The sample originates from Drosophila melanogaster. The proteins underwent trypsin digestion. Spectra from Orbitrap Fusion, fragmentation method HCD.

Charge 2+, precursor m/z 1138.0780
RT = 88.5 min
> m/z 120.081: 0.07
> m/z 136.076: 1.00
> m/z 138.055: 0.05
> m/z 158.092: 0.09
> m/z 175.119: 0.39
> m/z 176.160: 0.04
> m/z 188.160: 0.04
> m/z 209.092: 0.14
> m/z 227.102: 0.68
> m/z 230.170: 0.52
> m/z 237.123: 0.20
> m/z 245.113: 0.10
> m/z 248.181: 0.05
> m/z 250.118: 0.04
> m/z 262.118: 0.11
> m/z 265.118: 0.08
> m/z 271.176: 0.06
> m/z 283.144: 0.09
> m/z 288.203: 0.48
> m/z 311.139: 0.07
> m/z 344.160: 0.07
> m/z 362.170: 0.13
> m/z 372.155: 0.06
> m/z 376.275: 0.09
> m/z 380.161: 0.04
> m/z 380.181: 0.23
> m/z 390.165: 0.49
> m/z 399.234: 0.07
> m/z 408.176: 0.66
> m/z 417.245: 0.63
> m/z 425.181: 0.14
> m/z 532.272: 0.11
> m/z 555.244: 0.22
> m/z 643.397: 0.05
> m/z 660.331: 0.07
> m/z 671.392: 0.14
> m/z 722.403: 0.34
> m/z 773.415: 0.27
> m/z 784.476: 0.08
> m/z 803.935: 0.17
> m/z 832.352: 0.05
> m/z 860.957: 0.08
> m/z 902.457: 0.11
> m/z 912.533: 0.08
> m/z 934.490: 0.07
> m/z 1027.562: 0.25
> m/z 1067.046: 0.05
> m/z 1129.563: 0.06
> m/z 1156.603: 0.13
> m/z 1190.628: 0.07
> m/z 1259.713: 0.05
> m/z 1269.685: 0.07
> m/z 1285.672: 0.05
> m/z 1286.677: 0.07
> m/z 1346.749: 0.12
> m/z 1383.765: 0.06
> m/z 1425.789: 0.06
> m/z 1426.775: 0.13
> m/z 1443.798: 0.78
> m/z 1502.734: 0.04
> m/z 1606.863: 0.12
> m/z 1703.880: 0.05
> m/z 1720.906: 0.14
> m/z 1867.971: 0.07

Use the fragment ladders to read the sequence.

The precursor m/z of 1138.0780 at charge 2+ translates to a neutral mass of 2274.141 Da.

Start at 19.018 (water plus a proton) and follow the y series from the C-terminus:
y1 175.119: +156.101 = R
y2 288.203: +113.084 = L/I
y3 417.245: +129.042 = E
y4 532.272: +115.027 = D
y5 660.331: +128.059 = Q
y6 773.415: +113.084 = L/I
y7 902.457: +129.042 = E
y8 1259.713: +357.256 = K(+229.16)
y9 1346.749: +87.036 = S
y10 1443.798: +97.049 = P
y11 1606.863: +163.065 = Y
y12 1720.906: +114.043 = N
y13 1867.971: +147.065 = F
Last y -> MH+ (whole peptide): 407.18 = a gap, not read here

b series from the N-terminal end, starting value H+ (1.007):
b2 245.113: +244.106 = a gap (could be F + P, or L/I + M, or M(+15.99) + P, in either order)
b3 408.176: +163.063 = Y
b4 555.244: +147.068 = F
b6 832.352: +277.108 = a gap (could be N + Y, in either order)
b ion 1502.734: +670.382 = a gap, not read here

Partial sequence: [gap 244.106]YFNYPSK[TMT6plex]ELQDELR. Mass does not tell L from I, so L stands for either.

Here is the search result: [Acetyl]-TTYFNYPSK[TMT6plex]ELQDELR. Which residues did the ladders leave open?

244.106: [Acetyl]-TT, 244.106 by calculation
Peptide mass: 2274.137 Da (calculated).

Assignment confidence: 99%
Peak assignments: F immonium = 120.081, Y immonium = 136.076, y1-NH3 = 158.092, y1 = 175.119, b2-H2O = 227.102, tag ion = 230.170, int. TY-CO = 237.123, b2 = 245.113, int. FN = 262.118, int. TY = 265.118, y2-NH3 = 271.176, int. YF-CO = 283.144, y2 = 288.203, int. YF = 311.139, a3 = 380.181, b3-H2O = 390.165, y3-H2O = 399.234, b3 = 408.176, y3 = 417.245, int. YFN = 425.181, y4 = 532.272, b4 = 555.244, y5 = 660.331, int. PSK[TMT6plex]E = 671.392, y10++ = 722.403, y6 = 773.415, int. PSK[TMT6plex]EL = 784.476, y11++ = 803.935, b6 = 832.352, y12++ = 860.957, y7 = 902.457, int. PSK[TMT6plex]ELQ = 912.533, y13++ = 934.490, p-NH3++ = 1129.563, y8 = 1259.713, y9 = 1346.749, y10-H2O = 1425.789, y10-NH3 = 1426.775, y10 = 1443.798, b10 = 1502.734, y11 = 1606.863, y12-NH3 = 1703.880, y12 = 1720.906, y13 = 1867.971